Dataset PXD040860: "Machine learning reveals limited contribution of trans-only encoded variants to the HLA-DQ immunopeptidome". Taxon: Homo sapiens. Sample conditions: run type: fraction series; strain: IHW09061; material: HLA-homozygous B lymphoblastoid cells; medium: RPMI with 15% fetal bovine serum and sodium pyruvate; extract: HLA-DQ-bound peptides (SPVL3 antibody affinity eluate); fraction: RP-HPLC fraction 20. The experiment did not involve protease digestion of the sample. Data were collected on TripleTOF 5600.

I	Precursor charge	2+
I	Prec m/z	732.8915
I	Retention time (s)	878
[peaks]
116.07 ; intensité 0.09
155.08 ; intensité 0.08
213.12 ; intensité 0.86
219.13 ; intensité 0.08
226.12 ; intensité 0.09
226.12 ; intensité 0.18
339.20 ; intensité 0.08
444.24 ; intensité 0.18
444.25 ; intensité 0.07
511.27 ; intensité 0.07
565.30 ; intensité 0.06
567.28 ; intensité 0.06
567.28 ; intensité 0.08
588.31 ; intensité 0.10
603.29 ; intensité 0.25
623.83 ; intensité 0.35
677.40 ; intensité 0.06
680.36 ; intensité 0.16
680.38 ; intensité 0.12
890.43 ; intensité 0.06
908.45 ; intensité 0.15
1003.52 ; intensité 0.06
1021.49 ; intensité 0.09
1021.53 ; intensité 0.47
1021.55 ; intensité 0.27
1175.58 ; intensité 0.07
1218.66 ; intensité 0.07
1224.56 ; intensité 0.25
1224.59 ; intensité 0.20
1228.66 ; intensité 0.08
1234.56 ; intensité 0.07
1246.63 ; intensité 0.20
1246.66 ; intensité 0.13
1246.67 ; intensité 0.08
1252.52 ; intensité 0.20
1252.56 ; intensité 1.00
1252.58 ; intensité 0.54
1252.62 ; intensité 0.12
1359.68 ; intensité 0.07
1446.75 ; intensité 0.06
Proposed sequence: KAVEHLDDLPGALS
Certainty: highly likely, 90%
Competing matches: none
Mods: none
Molecular formula: C64H105N17O22
Monoisotopic mass: 1463.7620 Da
Precursor mass error: +4.4 ppm
Protein: Hemoglobin subunit alpha (HBA, P01966)
Position in protein: 69-82
Observed mass: 1463.768 Da
Order not shown by the fragments: K1-H5, L6-D8, P10-G11
Labelled peaks: 219.13 [y2] | 444.24 [y5] | 565.30 [b5] | 908.45 [b8] | 1021.53 [b9] | 511.27 [b9++] | 1175.58 [b11] | 588.31 [b11++] | 1246.63 [b12] | 623.83 [b12++] | 1359.68 [b13] | 680.36 [b13++] | 890.43 [b8-H2O] | 1003.52 [b9-H2O] | 1228.66 [b12-H2O] | 226.12 [PGA internal] | 339.20 [LPGA internal]